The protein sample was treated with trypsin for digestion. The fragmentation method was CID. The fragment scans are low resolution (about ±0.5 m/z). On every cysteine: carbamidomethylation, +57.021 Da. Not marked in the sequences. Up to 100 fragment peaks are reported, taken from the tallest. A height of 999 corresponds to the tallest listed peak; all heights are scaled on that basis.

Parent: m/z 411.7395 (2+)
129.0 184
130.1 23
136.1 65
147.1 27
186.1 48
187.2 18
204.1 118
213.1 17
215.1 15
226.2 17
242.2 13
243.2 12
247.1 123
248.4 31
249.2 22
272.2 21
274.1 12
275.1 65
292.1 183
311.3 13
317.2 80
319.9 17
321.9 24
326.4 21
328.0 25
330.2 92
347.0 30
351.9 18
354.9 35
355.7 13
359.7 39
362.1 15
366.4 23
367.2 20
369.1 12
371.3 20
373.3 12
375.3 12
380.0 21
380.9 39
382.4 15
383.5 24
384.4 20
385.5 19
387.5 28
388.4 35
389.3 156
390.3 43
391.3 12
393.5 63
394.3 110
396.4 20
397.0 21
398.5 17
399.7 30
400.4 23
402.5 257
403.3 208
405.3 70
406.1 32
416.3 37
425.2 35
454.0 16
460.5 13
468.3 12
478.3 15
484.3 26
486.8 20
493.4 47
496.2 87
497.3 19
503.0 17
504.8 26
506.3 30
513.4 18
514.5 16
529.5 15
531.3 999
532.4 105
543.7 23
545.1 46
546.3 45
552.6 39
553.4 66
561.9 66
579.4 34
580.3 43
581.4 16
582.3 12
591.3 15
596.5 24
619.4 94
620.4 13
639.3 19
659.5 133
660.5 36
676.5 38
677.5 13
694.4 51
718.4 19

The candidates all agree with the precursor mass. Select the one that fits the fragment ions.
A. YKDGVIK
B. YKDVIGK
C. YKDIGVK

Answer: B
b and y ions with a match: 8 for A, 11 for B and 7 for C.

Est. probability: 99%
Ions assigned: 147.1 y1, 204.1 y2, 317.2 y3, 416.3 y4, 531.3 y5, 659.5 y6, 330.2 y6^2, 292.1 b2, 506.3 b4, 619.4 b5, 676.5 b6, 129.0 y1-H2O, 186.1 y2-H2O, 275.1 b2-NH3, 389.3 b3-H2O, 402.5 prec-H2O^2, 532.4 y5+i, 620.4 b5+i, 660.5 y6+i, 677.5 b6+i